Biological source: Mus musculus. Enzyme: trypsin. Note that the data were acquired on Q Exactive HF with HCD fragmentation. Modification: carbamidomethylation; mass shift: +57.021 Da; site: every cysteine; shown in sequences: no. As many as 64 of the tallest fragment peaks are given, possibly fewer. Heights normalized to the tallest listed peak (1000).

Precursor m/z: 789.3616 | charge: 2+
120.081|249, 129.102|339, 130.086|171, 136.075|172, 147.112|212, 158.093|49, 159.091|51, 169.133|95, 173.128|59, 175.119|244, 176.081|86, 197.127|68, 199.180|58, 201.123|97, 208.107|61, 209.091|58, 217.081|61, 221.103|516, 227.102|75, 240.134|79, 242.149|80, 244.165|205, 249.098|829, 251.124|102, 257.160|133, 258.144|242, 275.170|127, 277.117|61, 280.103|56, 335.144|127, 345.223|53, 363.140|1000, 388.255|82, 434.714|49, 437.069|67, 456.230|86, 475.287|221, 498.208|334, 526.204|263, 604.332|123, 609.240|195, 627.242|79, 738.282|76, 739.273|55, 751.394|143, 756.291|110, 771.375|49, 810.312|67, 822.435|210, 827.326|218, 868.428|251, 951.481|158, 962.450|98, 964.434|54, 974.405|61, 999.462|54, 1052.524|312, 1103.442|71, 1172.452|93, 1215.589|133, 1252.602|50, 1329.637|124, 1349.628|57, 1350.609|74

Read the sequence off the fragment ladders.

The precursor has m/z 789.3616 and charge 2+, which gives a neutral mass of 1576.709 Da.

y series, reading in from the C-terminus, initial value water plus a proton (19.018):
y1 147.112: +128.094 = K
y2 275.170: +128.058 = Q
y3 388.255: +113.085 = L/I
y4 475.287: +87.032 = S
y5 604.332: +129.045 = E
y6 751.394: +147.062 = F
y7 822.435: +71.041 = A
y8 951.481: +129.046 = E
y9 1052.524: +101.043 = T
y10 1215.589: +163.065 = Y
y11 1329.637: +114.048 = N
The last y ion falls 248.08 short of MH+, which corresponds to a gap that may be M(+15.99) + T (this step gives no order)

From a start of one proton (1.007), the b ions read from the N-terminal end:
b2 249.098: +248.091 = a gap that may be M(+15.99) + T (this step gives no order)
b3 363.140: +114.042 = N
b4 526.204: +163.064 = Y
b6 756.291: +230.087 = a gap that may be E + T (this step gives no order)
b7 827.326: +71.035 = A
b8 974.405: +147.079 = F
b9 1103.442: +129.037 = E

Putting the steps together: <248.091>NYTEAFESLQK. This is not a full sequence. Mass does not tell L from I, so L stands for either.

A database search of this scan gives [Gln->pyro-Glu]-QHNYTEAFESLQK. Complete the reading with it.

The gap of 248.091 is [Gln->pyro-Glu]-QH, calculated 248.091.
Calculated mass 1576.716 Da; observed 1576.709 Da.

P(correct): 99%
Marked peaks:
147.112 → y(1)
275.170 → y(2)
388.255 → y(3)
475.287 → y(4)
604.332 → y(5)
751.394 → y(6)
822.435 → y(7)
951.481 → y(8)
1052.524 → y(9)
1215.589 → y(10)
1329.637 → y(11)
249.098 → b(2)
363.140 → b(3)
526.204 → b(4)
756.291 → b(6)
827.326 → b(7)
974.405 → b(8)
1103.442 → b(9)
129.102 → y(1)-H2O
130.086 → y(1)-NH3
257.160 → y(2)-H2O
258.144 → y(2)-NH3
609.240 → b(5)-H2O
738.282 → b(6)-H2O
739.273 → b(6)-NH3
810.312 → b(7)-NH3
1172.452 → b(10)-H2O
221.103 → a(2)
335.144 → a(3)
498.208 → a(4)
173.128 → SL-CO internal
201.123 → SL internal
217.081 → ES internal
242.149 → LQ internal
277.117 → FE internal
120.081 → immonium F
136.075 → immonium Y